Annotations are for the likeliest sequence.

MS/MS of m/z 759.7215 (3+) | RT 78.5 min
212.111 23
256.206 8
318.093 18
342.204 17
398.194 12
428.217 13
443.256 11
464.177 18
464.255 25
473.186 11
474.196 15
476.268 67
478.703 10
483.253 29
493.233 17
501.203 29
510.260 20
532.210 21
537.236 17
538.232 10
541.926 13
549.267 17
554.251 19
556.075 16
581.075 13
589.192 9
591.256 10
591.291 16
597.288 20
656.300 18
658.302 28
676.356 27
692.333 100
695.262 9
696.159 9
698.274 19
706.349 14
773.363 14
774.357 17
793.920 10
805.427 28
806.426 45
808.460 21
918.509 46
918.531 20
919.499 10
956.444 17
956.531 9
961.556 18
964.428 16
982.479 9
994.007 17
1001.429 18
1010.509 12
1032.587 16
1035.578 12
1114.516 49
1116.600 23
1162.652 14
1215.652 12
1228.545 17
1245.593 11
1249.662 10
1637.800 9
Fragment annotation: internal DDS 318.093, internal EVL 342.204, b4+ 428.217, internal LLTD 443.256, y3+ 476.268, b5-NH3+ 510.260, y4+ 591.291, y5+ 692.333, y6+ 805.427, y7+ 918.509, y9+ 1162.652, b12-H2O+ 1228.545, y10+ 1249.662, y14+ 1637.800
Proposed peptide: NLAEVLDDSASMLLLTDVW(+15.99)R - about even

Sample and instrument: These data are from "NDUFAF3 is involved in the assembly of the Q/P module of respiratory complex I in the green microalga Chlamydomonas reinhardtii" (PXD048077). The sample was taken from Chlamydomonas reinhardtii. Conditions of this sample: material: purified mitochondria; extract: immunoprecipitation eluate. The peptides result from digestion with trypsin. The instrument used was Q Exactive.